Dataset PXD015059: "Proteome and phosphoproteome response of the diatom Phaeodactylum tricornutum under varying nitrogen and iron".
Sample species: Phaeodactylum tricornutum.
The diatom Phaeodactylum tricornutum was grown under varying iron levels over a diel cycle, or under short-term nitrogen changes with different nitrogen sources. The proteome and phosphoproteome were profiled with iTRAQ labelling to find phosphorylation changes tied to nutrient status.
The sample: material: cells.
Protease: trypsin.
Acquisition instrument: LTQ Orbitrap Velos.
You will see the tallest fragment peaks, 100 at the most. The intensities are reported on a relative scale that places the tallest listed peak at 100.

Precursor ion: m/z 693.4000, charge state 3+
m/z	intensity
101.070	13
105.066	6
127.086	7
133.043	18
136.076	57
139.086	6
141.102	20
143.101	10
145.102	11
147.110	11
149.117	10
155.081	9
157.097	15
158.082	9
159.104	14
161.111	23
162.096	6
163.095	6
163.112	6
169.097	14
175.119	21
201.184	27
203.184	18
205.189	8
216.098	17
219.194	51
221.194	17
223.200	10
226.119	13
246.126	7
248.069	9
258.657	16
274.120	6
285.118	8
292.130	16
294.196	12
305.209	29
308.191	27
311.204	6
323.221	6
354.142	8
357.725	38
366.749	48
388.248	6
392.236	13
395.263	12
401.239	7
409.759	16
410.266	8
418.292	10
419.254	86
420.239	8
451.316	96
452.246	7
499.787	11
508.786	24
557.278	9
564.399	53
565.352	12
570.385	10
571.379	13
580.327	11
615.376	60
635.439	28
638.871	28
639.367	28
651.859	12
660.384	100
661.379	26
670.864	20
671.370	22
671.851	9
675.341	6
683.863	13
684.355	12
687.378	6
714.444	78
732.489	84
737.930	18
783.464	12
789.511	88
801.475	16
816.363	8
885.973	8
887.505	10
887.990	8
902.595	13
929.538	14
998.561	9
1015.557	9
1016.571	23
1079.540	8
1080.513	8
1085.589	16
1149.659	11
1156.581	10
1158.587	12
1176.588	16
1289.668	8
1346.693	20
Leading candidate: [+304.2054]-NPVVSQSC[+57.0215]LGPALK[+304.2054], 99%
Elemental formula: C77[13C]14H156N24[15N]2O26S
Calculated monoisotopic mass: 2077.1815 Da
Precursor mass error: -1.6 ppm
Share of listed intensity explained: 49%
Bond coverage: 12 of 13
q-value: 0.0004
Observed mass: 2077.178 Da
Stretches of unproven order: P2-V3
Annotated peaks:
- y1, 451.316
- y2, 564.399
- y3, 635.439
- y4, 732.489
- y4^2+, 366.749
- y5, 789.511
- y5^2+, 395.263
- y6, 902.595
- y8, 1149.659
- y9^2+, 639.367
- b1, 419.254
- b3, 615.376
- b4, 714.444
- b5, 801.475
- b6, 929.538
- b7, 1016.571
- b8, 1176.588
- b9, 1289.668
- b10, 1346.693
- b5-H2O, 783.464
- b7-H2O, 998.561
- b8-H2O, 1158.587
- internal-GP-CO, 127.086
- internal-PA-CO, 141.102
- internal-GP, 155.081
- internal-PA, 169.097
- internal-SQ, 216.098
- internal-GPA, 226.119
- internal-C[+57.0215]L-CO, 246.126
- internal-SC[+57.0215], 248.069
- internal-C[+57.0215]L, 274.120
- imm. Q, 101.070
- imm. C(cam), 133.043
- whole tag, 305.209